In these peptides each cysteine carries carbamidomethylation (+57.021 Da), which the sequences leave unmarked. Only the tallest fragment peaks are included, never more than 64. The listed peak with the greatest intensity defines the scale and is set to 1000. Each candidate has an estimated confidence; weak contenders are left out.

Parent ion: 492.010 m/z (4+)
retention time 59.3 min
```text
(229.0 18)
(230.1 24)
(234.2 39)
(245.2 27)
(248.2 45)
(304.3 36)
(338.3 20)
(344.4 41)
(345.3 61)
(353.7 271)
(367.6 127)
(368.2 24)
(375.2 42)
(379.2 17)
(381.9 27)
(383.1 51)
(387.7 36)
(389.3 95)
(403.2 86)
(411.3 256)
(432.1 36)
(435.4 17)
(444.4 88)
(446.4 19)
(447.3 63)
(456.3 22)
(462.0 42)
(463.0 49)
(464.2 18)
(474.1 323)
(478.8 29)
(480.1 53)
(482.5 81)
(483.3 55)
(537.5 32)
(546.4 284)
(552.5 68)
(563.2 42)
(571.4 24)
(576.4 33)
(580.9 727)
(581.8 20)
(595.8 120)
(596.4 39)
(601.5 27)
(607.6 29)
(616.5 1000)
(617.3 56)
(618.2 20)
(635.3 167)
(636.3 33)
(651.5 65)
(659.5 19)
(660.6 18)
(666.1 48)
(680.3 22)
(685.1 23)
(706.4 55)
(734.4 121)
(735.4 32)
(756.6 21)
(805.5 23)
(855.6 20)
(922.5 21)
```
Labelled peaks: y4 = 447.3; y5 +V = 546.4; y10(2+) = 552.5; y11(2+) +G = 580.9; y12(2+) +A = 616.5; y12(3+) = 411.3; y13(2+) +V = 666.1; y13(3+) = 444.4; b5 = 635.3; b6 +V = 734.4; b6(2+) = 367.6; b7 +A = 805.5; b7(2+) = 403.2; b3-H2O = 389.3; b5+i = 636.3; b6+i = 735.4
Interpretation: YDKEVVAGEDSLIVN(deam)GKK
Certainty: 95%
Modifications: deamidation on N15
Molecular formula: C86H141N21O31
Monoisotopic mass: 1964.0102 Da
Explained intensity: 59%
Backbone bonds with an ion: 6 of 17
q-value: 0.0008
Protein match: Glyceraldehyde-3-phosphate dehydrogenase 2 (gapB, O34425)
Taxon: Bacillus subtilis
Neutral mass: 1964.011 Da

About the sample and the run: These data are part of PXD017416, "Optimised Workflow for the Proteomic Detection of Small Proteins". This one is from Bacillus subtilis subsp. subtilis str. 168. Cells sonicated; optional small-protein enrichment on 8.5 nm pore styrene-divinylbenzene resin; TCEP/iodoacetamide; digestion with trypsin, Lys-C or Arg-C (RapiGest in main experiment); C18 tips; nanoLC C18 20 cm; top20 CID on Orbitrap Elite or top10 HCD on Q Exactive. Sample conditions: strain: 168 trp+; material: cells; extract: trypsin digest; method: LTQ Orbitrap Elite, CID. For digestion, trypsin was used. Fragmentation mode: CID. Fragment tolerance: 0.5 m/z.